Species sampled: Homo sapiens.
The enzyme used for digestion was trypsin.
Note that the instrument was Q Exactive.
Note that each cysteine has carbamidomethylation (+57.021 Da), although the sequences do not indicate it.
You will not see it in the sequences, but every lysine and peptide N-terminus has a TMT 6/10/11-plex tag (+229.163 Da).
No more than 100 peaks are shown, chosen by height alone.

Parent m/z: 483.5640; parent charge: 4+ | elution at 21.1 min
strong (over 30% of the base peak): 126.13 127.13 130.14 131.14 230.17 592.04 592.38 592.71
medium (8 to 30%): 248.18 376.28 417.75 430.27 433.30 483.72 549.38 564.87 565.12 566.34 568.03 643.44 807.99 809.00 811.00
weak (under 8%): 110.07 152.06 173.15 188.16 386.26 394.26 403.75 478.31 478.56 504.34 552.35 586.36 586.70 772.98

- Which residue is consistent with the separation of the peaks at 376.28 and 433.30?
  The separation is 57.02, consistent with glycine (G) at residue mass 57.02.

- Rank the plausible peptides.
  SCKPKPIGK
Confidence: 98%
Alternative assignments: none found

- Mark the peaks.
  reporter 126.13, reporter 127.13, reporter 130.14, reporter 131.14, whole tag 230.17, y1+ 376.28, b3++ 417.75, b5+++ 430.27, y2+ 433.30, y6++ 549.38, y4+ 643.44

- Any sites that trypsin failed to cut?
  The peptide contains none.